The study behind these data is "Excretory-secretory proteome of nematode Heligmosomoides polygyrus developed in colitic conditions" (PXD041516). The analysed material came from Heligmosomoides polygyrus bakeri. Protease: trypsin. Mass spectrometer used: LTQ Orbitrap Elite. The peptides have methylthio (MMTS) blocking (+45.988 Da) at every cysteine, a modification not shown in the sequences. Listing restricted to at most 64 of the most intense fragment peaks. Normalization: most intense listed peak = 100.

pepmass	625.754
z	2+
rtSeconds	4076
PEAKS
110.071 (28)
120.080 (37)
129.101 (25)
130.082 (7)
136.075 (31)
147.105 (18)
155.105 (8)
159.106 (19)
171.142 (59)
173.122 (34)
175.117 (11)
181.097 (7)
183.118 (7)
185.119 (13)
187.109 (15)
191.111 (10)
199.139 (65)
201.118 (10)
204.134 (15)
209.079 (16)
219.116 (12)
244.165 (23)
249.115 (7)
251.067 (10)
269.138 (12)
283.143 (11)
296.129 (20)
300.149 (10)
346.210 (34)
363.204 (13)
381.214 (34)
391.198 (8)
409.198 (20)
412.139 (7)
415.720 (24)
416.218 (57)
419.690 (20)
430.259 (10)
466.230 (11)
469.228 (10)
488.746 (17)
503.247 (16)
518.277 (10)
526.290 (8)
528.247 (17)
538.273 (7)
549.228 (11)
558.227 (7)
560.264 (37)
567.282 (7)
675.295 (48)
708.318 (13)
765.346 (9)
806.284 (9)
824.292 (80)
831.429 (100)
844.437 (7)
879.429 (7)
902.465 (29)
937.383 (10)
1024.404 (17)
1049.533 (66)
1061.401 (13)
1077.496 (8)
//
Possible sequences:
#1 EPSLCN[Deamidated]GPSDGK: 99%
Modifications: deamidation on N6; Formula: C49H79N13O21S2; Explained intensity: 22%; Bond coverage: 7 of 11; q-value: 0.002; Taxon: Heligmosomoides polygyrus; Neutral mass: 1249.493 Da
Fragment annotation: 129.10 = y1-H2O+, 187.11 = y2-NH3+, 204.13 = y2+, 296.13 = b3-H2O+, 503.25 = y5+, 560.26 = y6+, 675.30 = y7+, 806.28 = y8-H2O+, 824.29 = y8+, 937.38 = y9+, 1024.40 = y10+